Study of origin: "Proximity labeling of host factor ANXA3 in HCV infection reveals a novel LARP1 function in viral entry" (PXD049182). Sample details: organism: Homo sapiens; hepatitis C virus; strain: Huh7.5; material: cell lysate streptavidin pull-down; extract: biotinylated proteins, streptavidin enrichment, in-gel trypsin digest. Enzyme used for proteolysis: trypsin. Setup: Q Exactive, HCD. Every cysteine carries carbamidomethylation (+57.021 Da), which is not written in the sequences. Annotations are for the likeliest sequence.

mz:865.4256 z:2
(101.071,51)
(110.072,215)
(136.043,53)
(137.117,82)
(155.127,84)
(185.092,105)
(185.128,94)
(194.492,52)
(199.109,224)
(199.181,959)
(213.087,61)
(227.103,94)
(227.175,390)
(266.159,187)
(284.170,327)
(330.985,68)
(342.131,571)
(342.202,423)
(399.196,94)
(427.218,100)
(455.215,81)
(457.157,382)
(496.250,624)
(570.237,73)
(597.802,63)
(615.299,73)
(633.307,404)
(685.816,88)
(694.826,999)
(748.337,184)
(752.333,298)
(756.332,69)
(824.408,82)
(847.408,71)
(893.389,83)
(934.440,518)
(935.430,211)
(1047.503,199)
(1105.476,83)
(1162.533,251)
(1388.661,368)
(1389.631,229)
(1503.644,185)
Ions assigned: 110.072 immonium H, 137.117 y_1-H2O, 155.127 y_1, 185.092 internal DP-CO, 199.109 internal PE-CO, 199.181 a_2, 213.087 internal DP, 227.103 internal PE, 227.175 b_2, 266.159 y_2-H2O, 284.170 y_2, 342.131 internal DPE, 342.202 b_3, 399.196 y_3, 455.215 internal LDPE, 457.157 internal DPED, 496.250 y_4, 615.299 y_5-H2O, 633.307 y_5, 685.816 y_12-H2O++, 694.826 y_12++, 748.337 y_6, 752.333 y_13++, 847.408 y_7, 934.440 y_8, 1047.503 y_9, 1162.533 y_10, 1388.661 y_12
Putative peptide: LLDPEDISVDHPDEK[Label:13C(6)15N(2)] (99%)
Mods: a heavy SILAC label on K15 | Molecular formula: C68[13C]6H116N16[15N]2O29 | Error: +4.0 ppm | Intensity explained: 85% | Neutral mass: 1728.837 Da